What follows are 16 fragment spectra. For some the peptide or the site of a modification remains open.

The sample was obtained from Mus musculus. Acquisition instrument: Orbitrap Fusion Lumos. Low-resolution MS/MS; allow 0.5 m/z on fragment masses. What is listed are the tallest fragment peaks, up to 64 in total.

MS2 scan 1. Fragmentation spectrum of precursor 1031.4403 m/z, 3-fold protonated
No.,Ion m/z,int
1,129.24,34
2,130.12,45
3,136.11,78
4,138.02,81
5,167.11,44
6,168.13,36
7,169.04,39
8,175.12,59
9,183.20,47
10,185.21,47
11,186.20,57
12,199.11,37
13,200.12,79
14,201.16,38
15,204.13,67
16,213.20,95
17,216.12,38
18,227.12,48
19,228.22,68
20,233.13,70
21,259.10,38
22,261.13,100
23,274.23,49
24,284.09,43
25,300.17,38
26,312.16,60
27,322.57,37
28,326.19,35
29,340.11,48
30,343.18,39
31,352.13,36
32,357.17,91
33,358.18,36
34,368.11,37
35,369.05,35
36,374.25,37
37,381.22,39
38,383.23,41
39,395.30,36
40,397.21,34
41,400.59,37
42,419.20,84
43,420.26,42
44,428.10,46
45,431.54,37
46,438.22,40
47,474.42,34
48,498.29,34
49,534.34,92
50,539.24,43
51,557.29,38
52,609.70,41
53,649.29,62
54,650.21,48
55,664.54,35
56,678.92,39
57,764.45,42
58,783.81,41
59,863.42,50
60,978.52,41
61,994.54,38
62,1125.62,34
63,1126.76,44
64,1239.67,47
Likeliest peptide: unassigned

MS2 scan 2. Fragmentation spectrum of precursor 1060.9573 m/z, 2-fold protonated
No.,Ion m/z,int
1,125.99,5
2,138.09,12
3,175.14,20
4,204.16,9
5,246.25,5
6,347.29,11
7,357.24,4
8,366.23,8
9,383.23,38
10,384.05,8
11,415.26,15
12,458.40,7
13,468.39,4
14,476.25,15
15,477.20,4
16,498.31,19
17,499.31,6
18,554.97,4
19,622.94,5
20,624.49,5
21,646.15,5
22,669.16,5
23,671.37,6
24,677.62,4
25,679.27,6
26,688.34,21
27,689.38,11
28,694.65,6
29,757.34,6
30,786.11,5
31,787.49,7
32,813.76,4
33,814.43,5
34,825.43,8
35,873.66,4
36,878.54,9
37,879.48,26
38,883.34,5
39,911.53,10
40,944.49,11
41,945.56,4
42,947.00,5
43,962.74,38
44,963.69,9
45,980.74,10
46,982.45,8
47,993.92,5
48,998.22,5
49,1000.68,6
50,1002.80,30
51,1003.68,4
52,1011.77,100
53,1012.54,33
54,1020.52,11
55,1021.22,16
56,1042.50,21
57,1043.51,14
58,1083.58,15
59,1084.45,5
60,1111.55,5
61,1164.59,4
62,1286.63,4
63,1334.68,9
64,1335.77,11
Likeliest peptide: unknown

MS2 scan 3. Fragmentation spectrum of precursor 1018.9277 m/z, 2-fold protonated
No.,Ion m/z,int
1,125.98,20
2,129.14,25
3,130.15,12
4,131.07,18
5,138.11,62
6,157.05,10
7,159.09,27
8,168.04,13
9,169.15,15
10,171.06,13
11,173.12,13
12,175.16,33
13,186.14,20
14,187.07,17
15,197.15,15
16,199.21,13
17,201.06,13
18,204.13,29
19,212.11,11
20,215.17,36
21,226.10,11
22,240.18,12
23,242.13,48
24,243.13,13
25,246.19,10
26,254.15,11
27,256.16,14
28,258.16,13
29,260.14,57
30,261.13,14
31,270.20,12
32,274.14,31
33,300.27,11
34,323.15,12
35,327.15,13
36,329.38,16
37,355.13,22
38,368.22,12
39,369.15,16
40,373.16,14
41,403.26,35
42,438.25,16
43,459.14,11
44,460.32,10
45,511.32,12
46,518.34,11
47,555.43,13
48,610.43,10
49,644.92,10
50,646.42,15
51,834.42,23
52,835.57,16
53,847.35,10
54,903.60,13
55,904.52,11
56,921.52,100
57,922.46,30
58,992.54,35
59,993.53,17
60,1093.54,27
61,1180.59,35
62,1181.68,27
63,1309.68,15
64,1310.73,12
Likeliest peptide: SATLSS[Phospho]TESTASGMQDEVR (toss-up, 60%) / SATLSST[Phospho]ESTASGMQDEVR (long shot, 30%)
Matched peaks for the leading candidate: y1 = 175.16 | y2 = 274.14 | y3 = 403.26 | y4 = 518.34 | y5 = 646.42 | y7 = 834.42 | y8 = 921.52 | y9 = 992.54 | y10 = 1093.54 | y11 = 1180.59 | y12 = 1309.68 | b2 = 159.09 | b3 = 260.14 | b4 = 373.16 | b5 = 460.32 | y1-H2O = 157.05 | y2-H2O = 256.16 | b3-H2O = 242.13 | a2 = 131.07 | y8 isotope = 922.46 | y9 isotope = 993.53 | y11 isotope = 1181.68 | y12 isotope = 1310.73

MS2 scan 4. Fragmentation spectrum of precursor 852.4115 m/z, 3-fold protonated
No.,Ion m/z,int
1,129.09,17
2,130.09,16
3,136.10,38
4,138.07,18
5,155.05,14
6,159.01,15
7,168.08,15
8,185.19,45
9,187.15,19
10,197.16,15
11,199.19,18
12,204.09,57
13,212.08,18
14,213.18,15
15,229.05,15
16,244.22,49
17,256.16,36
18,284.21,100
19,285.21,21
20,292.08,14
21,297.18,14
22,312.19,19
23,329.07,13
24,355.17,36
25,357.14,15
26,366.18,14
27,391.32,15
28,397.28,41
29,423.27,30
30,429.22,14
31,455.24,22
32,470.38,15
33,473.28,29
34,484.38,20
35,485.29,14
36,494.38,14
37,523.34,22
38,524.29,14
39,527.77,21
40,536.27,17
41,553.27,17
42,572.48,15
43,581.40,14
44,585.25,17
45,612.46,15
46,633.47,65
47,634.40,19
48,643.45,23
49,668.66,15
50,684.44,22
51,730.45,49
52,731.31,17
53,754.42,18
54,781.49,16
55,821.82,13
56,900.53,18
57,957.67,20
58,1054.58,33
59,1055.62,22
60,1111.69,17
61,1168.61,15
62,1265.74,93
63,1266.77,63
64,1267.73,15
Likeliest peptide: [Acetyl]-AAVLSGASAGS[Phospho]PAGAPGGPGGLSAVGSGPR (likely, 80%) / [Acetyl]-AAVLSGAS[Phospho]AGSPAGAPGGPGGLSAVGSGPR (long shot, 15%)
Matched peaks for the leading candidate: y5 = 473.28 | y6 = 572.48 | y7 = 643.45 | y8 = 730.45 | y10 = 900.53 | y11 = 957.67 | y12 = 1054.58 | y13 = 1111.69 | y14 = 1168.61 | y15 = 1265.74 | y15^2+ = 633.47 | y19^2+ = 781.49 | b2 = 185.19 | b3 = 284.21 | b4 = 397.28 | b5 = 484.38 | b7 = 612.46 | y3-NH3 = 312.19 | b6-H2O = 523.34 | a3 = 256.16 | y8 isotope = 731.31 | y12 isotope = 1055.62 | y15 isotope = 1266.77

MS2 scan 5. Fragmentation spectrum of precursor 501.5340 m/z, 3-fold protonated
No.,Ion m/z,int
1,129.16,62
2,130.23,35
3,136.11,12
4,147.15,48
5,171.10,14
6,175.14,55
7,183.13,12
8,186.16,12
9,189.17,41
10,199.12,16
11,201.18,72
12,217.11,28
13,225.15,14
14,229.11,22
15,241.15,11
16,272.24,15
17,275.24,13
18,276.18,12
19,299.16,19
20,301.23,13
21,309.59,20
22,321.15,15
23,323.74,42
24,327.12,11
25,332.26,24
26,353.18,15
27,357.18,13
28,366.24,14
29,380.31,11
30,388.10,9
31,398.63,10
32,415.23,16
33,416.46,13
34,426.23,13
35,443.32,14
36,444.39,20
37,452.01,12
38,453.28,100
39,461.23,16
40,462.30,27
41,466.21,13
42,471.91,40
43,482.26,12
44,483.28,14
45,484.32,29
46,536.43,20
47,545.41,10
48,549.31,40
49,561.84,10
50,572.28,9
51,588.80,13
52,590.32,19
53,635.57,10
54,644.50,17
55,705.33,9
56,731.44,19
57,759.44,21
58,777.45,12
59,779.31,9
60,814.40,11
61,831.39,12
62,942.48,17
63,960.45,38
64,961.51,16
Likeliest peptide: VESEES[Phospho]GDEEGKK (very likely, 90%) / VES[Phospho]EESGDEEGKK (long shot, 5%)
Cleavages seen: 7 of 12
Matched peaks for the leading candidate: y1 = 147.15 | y2 = 275.24 | y3 = 332.26 | y4 = 461.23 | y5 = 590.32 | y6 = 705.33 | y6^2+ = 353.18 | b2 = 229.11 | y1-H2O = 129.16 | y4-H2O = 443.32 | y5-H2O = 572.28 | y8-H3PO4 = 831.39 | y10-H3PO4^2+ = 545.41 | a2 = 201.18

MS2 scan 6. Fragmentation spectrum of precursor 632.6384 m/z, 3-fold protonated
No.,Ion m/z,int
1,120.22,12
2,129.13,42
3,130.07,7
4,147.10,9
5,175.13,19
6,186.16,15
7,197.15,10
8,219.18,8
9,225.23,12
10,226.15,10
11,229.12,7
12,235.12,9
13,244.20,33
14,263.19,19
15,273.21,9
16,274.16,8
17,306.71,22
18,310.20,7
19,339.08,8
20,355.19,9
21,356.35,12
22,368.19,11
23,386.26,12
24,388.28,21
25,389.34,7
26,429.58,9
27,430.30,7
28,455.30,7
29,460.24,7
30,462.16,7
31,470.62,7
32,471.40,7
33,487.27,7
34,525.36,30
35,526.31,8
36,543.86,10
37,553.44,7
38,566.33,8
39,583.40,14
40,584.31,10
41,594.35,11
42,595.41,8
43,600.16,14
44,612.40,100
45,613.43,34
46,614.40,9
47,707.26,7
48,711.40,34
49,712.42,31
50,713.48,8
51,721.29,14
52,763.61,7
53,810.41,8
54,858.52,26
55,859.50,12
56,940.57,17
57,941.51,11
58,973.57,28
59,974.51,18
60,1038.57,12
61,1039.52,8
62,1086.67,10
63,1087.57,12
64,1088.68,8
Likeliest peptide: SGKLS[Phospho]QELDFVSHNVR (near certain, 98%)
Cleavages seen: 11 of 15
Matched peaks: y1 = 175.13 | y3 = 388.28 | y4 = 525.36 | y4^2+ = 263.19 | y5 = 612.40 | y5^2+ = 306.71 | y6 = 711.40 | y6^2+ = 356.35 | y7 = 858.52 | y8 = 973.57 | y8^2+ = 487.27 | y9 = 1086.67 | y9^2+ = 543.86 | b3 = 273.21 | b4 = 386.26 | b5 = 553.44 | b7 = 810.41 | b8^2+ = 462.16 | b9 = 1038.57 | b4-H2O = 368.19 | b5-H3PO4 = 455.30 | b6-H3PO4 = 583.40 | b9-H3PO4 = 940.57 | b10-H3PO4 = 1087.57 | precursor-H3PO4^3+ = 600.16 | immonium F = 120.22 | y3 isotope = 389.34 | y4 isotope = 526.31 | y5 isotope = 613.43 | y7 isotope = 859.50 | b9-H3PO4 isotope = 941.51 | y8 isotope = 974.51 | b9 isotope = 1039.52 | b10-H3PO4 isotope = 1088.68

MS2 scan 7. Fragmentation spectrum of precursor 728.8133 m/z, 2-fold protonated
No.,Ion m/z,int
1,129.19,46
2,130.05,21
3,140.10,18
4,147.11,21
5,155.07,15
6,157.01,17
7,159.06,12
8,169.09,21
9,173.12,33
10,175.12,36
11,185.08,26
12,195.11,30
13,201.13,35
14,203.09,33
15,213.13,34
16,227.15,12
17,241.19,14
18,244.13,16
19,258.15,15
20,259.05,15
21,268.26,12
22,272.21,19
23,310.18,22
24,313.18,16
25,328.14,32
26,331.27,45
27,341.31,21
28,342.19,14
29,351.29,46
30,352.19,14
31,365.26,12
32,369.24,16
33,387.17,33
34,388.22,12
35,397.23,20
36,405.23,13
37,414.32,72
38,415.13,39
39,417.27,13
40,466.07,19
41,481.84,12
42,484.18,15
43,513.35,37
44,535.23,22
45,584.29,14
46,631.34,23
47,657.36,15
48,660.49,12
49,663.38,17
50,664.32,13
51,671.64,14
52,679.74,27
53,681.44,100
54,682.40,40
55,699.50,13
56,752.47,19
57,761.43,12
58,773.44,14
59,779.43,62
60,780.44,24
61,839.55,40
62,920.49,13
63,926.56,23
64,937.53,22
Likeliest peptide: ETDSSSAPAVT[Phospho]PSK (near certain, 98%)
Cleavages seen: 4 of 13
Matched peaks: y1 = 147.11 | y3 = 331.27 | y7 = 779.43 | y9 = 937.53 | y1-H2O = 129.19 | y3-H2O = 313.18 | y4-H3PO4 = 414.32 | y5-H3PO4 = 513.35 | y6-H3PO4 = 584.29 | y7-H3PO4 = 681.44 | y7-H2O = 761.43 | y8-H3PO4 = 752.47 | y9-H3PO4 = 839.55 | y9-NH3 = 920.49 | y10-H3PO4 = 926.56 | b2-H2O = 213.13 | b3-H2O = 328.14 | a2 = 203.09 | a4 = 405.23 | y7 isotope = 780.44

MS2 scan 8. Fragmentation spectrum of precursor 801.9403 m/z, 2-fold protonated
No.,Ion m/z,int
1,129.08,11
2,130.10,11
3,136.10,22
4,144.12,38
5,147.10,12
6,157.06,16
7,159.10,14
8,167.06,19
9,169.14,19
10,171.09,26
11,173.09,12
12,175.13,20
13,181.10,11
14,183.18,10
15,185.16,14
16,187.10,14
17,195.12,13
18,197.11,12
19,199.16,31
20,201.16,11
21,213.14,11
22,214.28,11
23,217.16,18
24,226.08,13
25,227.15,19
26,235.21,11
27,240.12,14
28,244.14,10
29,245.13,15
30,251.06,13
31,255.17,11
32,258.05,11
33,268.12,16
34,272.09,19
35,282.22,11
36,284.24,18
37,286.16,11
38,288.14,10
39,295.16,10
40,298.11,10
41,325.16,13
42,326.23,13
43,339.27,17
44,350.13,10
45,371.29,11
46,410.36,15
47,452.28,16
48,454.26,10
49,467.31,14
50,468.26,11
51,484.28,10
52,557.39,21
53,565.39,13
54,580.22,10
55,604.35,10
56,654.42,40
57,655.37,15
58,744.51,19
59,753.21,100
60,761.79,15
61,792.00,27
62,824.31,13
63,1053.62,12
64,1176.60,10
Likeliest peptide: unidentified

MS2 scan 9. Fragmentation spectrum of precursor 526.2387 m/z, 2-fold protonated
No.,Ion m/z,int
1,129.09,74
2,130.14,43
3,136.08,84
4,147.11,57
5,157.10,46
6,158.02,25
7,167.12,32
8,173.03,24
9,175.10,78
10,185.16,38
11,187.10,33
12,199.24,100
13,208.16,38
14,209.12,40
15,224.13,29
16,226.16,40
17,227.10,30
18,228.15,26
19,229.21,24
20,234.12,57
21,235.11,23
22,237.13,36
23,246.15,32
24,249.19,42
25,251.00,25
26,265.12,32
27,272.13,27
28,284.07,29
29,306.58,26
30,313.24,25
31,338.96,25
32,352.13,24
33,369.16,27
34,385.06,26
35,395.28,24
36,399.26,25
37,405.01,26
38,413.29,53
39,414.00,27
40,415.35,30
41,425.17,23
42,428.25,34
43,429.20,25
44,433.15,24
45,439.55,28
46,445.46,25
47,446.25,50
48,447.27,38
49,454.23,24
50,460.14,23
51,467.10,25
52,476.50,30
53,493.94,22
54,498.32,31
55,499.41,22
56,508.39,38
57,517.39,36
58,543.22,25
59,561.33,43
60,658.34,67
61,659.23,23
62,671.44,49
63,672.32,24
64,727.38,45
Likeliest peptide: IIPS[Phospho]PDDSK (near certain, 98%)
Cleavages seen: 4 of 8
Matched peaks: y1 = 147.11 | y2 = 234.12 | y5 = 561.33 | y7^2+ = 413.29 | y1-H2O = 129.09 | y5-H2O = 543.22 | y7-H3PO4 = 727.38 | b2-H2O = 209.12 | a2 = 199.24 | precursor-H2O^2+ = 517.39

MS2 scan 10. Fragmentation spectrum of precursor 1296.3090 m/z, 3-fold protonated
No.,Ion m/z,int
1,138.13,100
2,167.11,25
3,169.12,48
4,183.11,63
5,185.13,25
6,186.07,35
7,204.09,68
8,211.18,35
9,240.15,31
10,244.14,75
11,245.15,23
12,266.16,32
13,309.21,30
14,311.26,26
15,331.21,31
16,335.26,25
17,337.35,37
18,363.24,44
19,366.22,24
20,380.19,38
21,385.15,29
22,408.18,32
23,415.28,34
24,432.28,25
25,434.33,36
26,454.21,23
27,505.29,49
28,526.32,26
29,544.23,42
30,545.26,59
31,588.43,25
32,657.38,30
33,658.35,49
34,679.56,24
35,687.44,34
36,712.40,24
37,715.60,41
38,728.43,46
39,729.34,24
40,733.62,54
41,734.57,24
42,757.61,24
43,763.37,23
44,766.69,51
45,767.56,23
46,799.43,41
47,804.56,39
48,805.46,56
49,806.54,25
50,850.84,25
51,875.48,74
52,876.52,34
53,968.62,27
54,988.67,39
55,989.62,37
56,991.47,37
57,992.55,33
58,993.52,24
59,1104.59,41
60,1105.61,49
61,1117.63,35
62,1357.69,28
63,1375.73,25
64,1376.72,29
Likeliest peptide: KGEDLDFWLSTT[Phospho]PPPAAAPIPAPSTEELAASTITSPK (toss-up, 55%) / KGEDLDFWLS[Phospho]TTPPPAAAPIPAPSTEELAASTITSPK (long shot, 15%) / KGEDLDFWLST[Phospho]TPPPAAAPIPAPSTEELAASTITSPK (long shot, 15%) / KGEDLDFWLSTTPPPAAAPIPAPS[Phospho]TEELAASTITSPK (long shot, 10%)
Matched peaks for the leading candidate: y2 = 244.14 | y3 = 331.21 | y4 = 432.28 | y5 = 545.26 | y7 = 733.62 | y8 = 804.56 | y9 = 875.48 | y10 = 988.67 | y11 = 1117.63 | y15^2+ = 766.69 | y17^2+ = 850.84 | b2 = 186.07 | b6 = 658.35 | b7 = 805.46 | b9 = 1104.59 | b5-NH3 = 526.32 | b12-H3PO4 = 1375.73 | b26-H2O^2+ = 1376.72 | b8 or y20^2+ = 991.47 | y7 isotope = 734.57 | b7 isotope = 806.54 | y9 isotope = 876.52

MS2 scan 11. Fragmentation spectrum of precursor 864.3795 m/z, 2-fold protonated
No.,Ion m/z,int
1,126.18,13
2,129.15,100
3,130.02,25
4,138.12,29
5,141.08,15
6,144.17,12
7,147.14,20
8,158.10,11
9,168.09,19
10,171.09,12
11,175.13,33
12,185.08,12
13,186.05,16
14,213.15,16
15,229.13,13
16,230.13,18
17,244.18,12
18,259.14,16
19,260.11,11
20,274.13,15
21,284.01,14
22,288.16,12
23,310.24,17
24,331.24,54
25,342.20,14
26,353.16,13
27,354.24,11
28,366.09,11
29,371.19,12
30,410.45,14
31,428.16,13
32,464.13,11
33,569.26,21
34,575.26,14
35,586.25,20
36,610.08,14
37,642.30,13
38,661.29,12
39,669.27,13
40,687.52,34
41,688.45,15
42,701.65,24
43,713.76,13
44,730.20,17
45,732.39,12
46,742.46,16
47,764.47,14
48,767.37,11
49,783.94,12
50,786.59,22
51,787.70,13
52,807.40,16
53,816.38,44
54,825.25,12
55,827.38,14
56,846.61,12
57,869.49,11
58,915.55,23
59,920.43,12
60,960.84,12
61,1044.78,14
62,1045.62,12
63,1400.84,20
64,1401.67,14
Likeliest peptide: TKGDS[Phospho]DEEVIQDGVR (very likely, 95%) / T[Phospho]KGDSDEEVIQDGVR (long shot, 5%)
Cleavages seen: 8 of 14
Matched peaks for the leading candidate: y1 = 175.13 | y2 = 274.13 | y3 = 331.24 | y6 = 687.52 | y7 = 786.59 | y8 = 915.55 | b2 = 230.13 | b5 = 569.26 | y1-NH3 = 158.10 | b2-NH3 = 213.15 | b6-H3PO4 = 586.25 | a3 = 259.14 | y6 isotope = 688.45 | y7 isotope = 787.70

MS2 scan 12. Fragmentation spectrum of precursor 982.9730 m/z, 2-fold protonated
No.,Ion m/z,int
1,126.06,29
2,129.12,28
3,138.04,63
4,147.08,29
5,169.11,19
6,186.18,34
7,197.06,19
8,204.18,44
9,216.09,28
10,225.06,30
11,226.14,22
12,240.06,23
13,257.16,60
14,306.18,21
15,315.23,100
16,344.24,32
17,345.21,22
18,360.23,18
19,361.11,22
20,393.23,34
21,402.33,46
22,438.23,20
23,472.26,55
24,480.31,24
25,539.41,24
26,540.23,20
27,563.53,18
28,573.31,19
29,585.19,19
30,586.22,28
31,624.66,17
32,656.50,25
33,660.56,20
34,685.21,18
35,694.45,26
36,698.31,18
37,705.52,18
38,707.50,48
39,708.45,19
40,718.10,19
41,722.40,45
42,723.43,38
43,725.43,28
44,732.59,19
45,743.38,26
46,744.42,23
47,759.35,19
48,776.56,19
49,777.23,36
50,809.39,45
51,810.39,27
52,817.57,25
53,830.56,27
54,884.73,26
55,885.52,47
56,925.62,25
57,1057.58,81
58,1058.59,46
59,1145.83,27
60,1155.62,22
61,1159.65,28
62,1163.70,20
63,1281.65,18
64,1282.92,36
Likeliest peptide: unknown

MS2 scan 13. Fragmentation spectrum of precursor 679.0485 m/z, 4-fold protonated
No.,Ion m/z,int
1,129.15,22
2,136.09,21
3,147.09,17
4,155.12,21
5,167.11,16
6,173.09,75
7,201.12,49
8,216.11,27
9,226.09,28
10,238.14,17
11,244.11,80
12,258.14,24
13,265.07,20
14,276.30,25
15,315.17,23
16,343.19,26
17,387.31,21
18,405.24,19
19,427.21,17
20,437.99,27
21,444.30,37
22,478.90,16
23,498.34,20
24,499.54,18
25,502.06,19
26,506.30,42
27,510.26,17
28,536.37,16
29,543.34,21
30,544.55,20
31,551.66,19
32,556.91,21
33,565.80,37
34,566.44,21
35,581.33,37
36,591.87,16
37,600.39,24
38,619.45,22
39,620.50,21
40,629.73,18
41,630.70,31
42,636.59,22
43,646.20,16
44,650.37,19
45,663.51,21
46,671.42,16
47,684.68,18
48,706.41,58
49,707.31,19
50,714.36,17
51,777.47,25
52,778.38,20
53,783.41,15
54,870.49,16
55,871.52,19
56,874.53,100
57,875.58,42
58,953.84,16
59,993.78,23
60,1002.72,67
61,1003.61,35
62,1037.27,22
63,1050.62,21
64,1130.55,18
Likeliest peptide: AENEVPS[Phospho]PASSHHSSNQPASLTEEK (likely, 70%) / AENEVPSPAS[Phospho]SHHSSNQPASLTEEK (long shot, 15%) / AENEVPSPASS[Phospho]HHSSNQPASLTEEK (long shot, 10%)
Matched peaks for the leading candidate: y1 = 147.09 | y2 = 276.30 | y3 = 405.24 | y4 = 506.30 | y5 = 619.45 | y6 = 706.41 | y7 = 777.47 | y8 = 874.53 | y8^2+ = 437.99 | y9 = 1002.72 | y9^2+ = 502.06 | y13^2+ = 714.36 | y15^3+ = 551.66 | b2 = 201.12 | b3 = 315.17 | b4 = 444.30 | b5 = 543.34 | y1-H2O = 129.15 | b4-NH3 = 427.21 | b13-H3PO4^2+ = 663.51 | b17-H3PO4^2+ = 871.52 | b17-H3PO4^3+ = 581.33 | a2 = 173.09 | y20-H3PO4^2+ or y19^2+ = 1037.27 | y6 isotope = 707.31 | y8 isotope = 875.58 | y9 isotope = 1003.61

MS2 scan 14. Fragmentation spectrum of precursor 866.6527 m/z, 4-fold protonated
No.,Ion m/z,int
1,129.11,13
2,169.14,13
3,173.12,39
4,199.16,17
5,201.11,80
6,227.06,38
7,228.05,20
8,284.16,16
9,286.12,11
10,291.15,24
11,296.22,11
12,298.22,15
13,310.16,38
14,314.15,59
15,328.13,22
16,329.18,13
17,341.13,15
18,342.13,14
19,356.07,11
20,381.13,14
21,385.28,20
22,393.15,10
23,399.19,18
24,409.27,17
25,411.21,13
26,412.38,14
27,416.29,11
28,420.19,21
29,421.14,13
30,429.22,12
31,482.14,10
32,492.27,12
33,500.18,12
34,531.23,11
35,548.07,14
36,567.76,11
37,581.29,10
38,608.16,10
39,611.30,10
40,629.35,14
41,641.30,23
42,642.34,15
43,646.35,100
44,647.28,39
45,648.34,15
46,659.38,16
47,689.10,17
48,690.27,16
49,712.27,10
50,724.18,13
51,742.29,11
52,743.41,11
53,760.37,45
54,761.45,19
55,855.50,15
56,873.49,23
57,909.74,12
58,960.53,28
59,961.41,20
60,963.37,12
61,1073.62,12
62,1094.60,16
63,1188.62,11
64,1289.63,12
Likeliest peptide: AELAPETTET[Phospho]PVETPETVQATDLSLNPEEGSK (toss-up, 50%) / AELAPETTETPVET[Phospho]PETVQATDLSLNPEEGSK (long shot, 30%) / AELAPETT[Phospho]ETPVETPETVQATDLSLNPEEGSK (long shot, 10%) / AELAPETTETPVETPET[Phospho]VQATDLSLNPEEGSK (long shot, 5%)
Matched peaks for the leading candidate: y3 = 291.15 | y4 = 420.19 | y6 = 646.35 | y7 = 760.37 | y8 = 873.49 | y9 = 960.53 | y10 = 1073.62 | y11 = 1188.62 | y12 = 1289.63 | y17^2+ = 909.74 | b2 = 201.11 | b3 = 314.15 | b4 = 385.28 | b5 = 482.14 | b6 = 611.30 | b7 = 712.27 | y1-H2O = 129.11 | y5-H2O = 531.23 | y6-NH3 = 629.35 | b3-H2O = 296.22 | a2 = 173.12 | a3 = 286.12 | y6 isotope = 647.28 | y7 isotope = 761.45 | y9 isotope = 961.41

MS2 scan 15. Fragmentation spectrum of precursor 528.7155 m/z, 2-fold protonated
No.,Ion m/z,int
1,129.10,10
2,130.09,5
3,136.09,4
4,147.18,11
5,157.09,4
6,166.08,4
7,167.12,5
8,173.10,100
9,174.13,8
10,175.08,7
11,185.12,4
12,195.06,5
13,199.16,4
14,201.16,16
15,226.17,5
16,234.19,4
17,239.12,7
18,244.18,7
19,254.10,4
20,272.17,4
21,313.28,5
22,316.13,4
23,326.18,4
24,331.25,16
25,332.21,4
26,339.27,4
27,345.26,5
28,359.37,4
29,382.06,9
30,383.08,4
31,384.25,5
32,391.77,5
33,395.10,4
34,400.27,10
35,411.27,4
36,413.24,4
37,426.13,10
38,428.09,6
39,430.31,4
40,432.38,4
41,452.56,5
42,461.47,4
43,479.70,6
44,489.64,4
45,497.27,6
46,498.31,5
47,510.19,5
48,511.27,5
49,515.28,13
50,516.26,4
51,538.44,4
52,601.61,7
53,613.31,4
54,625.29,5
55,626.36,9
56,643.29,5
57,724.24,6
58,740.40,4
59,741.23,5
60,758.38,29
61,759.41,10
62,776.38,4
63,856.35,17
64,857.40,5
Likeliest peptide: SLDQDS[Phospho]PSK (near certain, 99%)
Cleavages seen: 6 of 8
Matched peaks: y1 = 147.18 | y2 = 234.19 | y3 = 331.25 | y5 = 613.31 | y6 = 741.23 | y7 = 856.35 | b2 = 201.16 | b3 = 316.13 | y1-H2O = 129.10 | y3-H2O = 313.28 | y4-H3PO4 = 400.27 | y5-H3PO4 = 515.28 | y6-H3PO4 = 643.29 | y7-H3PO4 = 758.38 | b4-H2O = 426.13 | a2 = 173.10 | y5-H3PO4 isotope = 516.26 | y7-H3PO4 isotope = 759.41 | y7 isotope = 857.40

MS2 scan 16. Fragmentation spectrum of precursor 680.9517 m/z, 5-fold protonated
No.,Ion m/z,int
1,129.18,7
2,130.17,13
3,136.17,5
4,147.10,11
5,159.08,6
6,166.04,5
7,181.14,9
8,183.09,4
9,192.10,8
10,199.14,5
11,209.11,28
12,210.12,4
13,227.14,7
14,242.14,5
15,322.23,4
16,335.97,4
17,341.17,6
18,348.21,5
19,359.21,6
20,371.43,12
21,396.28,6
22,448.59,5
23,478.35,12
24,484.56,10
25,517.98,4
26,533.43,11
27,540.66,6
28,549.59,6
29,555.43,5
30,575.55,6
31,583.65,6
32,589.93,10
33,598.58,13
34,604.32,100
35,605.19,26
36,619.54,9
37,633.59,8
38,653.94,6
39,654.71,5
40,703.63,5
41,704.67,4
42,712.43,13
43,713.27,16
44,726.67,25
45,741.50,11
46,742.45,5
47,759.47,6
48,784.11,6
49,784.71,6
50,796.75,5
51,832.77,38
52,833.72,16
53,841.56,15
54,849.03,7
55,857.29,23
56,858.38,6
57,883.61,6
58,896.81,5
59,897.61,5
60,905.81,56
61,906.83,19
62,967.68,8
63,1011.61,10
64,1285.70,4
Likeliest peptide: unassigned